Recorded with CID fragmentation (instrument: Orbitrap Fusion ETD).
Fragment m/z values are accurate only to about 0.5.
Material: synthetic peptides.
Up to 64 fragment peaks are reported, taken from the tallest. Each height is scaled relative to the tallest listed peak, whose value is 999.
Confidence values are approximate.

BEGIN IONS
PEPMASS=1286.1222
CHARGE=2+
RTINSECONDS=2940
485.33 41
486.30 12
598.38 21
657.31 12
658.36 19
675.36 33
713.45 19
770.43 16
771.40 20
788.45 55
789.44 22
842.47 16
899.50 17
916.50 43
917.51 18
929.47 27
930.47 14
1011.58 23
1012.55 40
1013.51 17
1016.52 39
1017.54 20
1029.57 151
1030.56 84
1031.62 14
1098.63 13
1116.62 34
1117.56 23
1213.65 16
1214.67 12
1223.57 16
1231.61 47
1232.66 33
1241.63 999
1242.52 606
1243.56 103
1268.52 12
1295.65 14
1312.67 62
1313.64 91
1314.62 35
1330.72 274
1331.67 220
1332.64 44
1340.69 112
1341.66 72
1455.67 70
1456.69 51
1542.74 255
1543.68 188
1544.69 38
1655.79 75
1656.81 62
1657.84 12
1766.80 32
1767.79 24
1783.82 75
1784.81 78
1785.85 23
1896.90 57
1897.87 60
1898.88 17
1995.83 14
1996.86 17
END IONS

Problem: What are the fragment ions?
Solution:
* 485.33 = y3 +YFR
* 598.38 = y4 +I
* 713.45 = y5 +D
* 842.47 = y6 +E
* 929.47 = y7 +S
* 1016.52 = y8 +S
* 1241.63 = y10 +PQ
* 1340.69 = y11 +V
* 1455.67 = y12 +D
* 1542.74 = y13 +S
* 1655.79 = y14 +I
* 1783.82 = y15 +Q
* 1896.90 = y16 +I
* 675.36 = b6
* 788.45 = b7 +I
* 916.50 = b8 +Q
* 1029.57 = b9 +I
* 1116.62 = b10 +S
* 1231.61 = b11 +D
* 1330.72 = b12 +V
* 1766.80 = y15-NH3
* 657.31 = b6-H2O
* 658.36 = b6-NH3
* 770.43 = b7-H2O
* 771.40 = b7-NH3
* 899.50 = b8-NH3
* 1011.58 = b9-H2O
* 1012.55 = b9-NH3
* 1098.63 = b10-H2O
* 1213.65 = b11-H2O
* 1312.67 = b12-H2O
* 1313.64 = b12-NH3
* 486.30 = y3 M+1
* 789.44 = b7 M+1
* 917.51 = b8 M+1
* 930.47 = y7 M+1
* 1013.51 = b9-NH3 M+1
* 1017.54 = y8 M+1
* 1030.56 = b9 M+1
* 1117.56 = b10 M+1
* 1232.66 = b11 M+1
* 1242.52 = y10 M+1
* 1314.62 = b12-NH3 M+1
* 1331.67 = b12 M+1
* 1341.66 = y11 M+1
* 1456.69 = y12 M+1
* 1543.68 = y13 M+1
* 1656.81 = y14 M+1
* 1767.79 = y15-NH3 M+1
* 1784.81 = y15 M+1
* 1897.87 = y16 M+1

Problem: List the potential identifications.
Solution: DGQQFVIQISDVPQSSEDIYFR, firm, 99%

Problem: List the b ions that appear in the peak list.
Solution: b6, b7, b8, b9, b10, b11 and b12.

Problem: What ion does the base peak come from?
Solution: At m/z 1241.63 the ion is y10, which denotes the last 10 residues (PQSSEDIYFR), charge 1+.